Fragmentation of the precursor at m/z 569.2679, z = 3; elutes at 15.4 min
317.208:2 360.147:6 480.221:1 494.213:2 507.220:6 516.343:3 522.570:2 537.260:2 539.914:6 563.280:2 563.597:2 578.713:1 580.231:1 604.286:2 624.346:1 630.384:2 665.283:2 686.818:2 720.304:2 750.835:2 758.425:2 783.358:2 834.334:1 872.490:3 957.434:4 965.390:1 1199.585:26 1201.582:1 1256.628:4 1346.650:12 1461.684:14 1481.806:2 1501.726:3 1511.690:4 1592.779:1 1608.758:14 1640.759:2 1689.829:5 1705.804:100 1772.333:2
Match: PFDFPDDNQNAKKVA
Est. probability: 99%
Mods: none | Molecular formula: C76H112N20O25 | Calculated monoisotopic mass: 1704.8107 Da | Share of listed intensity explained: 80% | Bond coverage: 10 of 14 | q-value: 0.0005 | Measured neutral mass: 1704.782 Da
Marked peaks: 317.21 y3+ | 360.15 b3+ | 507.22 b4+ | 516.34 y5+ | 563.28 precursor-H2O+++ | 563.60 precursor-NH3+++ | 604.29 b5+ | 630.38 y6+ | 686.82 b12-NH3++ | 750.84 b13-NH3++ | 758.43 y7+ | 834.33 b7+ | 872.49 y8+ | 1199.59 y11+ | 1346.65 y12+ | 1461.68 y13+ | 1608.76 y14+ | 1705.80 precursor+

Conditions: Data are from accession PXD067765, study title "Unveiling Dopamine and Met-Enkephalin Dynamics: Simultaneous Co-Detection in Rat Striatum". Source organism: Rattus norvegicus. Conditions of this sample: material: striatal slice releasate; extract: C18 microbead capture. Proteolytic digestion was not part of the sample preparation. The instrument in this experiment was timsTOF Pro 2.